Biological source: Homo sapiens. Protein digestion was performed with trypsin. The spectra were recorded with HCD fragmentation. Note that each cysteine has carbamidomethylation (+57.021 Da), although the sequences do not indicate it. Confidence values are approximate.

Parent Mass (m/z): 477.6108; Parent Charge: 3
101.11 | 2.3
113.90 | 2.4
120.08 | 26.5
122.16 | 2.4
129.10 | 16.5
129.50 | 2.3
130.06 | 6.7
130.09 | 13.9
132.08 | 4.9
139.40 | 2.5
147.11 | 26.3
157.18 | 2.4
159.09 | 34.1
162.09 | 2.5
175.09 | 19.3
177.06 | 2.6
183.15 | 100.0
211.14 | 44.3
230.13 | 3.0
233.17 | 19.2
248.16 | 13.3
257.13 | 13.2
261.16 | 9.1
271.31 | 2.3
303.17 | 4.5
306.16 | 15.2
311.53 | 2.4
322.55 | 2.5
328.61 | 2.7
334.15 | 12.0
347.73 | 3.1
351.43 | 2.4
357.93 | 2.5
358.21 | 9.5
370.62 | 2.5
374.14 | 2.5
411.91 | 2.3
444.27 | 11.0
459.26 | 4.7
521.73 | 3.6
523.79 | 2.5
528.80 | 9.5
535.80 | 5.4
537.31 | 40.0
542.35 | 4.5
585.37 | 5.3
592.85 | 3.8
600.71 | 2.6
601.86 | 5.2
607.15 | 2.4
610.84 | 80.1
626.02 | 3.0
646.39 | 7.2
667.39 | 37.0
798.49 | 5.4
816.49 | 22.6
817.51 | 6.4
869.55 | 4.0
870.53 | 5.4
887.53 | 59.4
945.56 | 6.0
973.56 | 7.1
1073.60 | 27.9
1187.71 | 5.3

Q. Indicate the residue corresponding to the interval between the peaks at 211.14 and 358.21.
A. gap=147.07; residue=phenylalanine (F); residue mass=147.07

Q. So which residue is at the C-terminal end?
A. K, lysine.

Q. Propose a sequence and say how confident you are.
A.
  PLFWAGLRELTK [99%]

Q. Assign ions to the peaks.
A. immonium K 101.11 | immonium F 120.08 | y_1-H2O 129.10 | y_1-NH3 130.09 | y_1 147.11 | immonium W 159.09 | a_2 183.15 | b_2 211.14 | internal LF-CO 233.17 | y_2 248.16 | internal LF 261.16 | internal FW-CO 306.16 | internal FW 334.15 | b_3 358.21 | y_8++ 444.27 | y_9++ 537.31 | y_10++ 610.84 | y_5 646.39 | y_11++ 667.39 | y_7-H2O 798.49 | y_7 816.49 | y_8 887.53 | y_9 1073.60

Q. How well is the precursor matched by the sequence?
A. Calculation gives m/z 477.6100, hence an error of +1.7 ppm.

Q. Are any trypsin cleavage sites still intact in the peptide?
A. The sequence shows 1: after R8.

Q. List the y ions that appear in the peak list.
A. y1, y2, y5, y7, y8, y9, y10 and y11.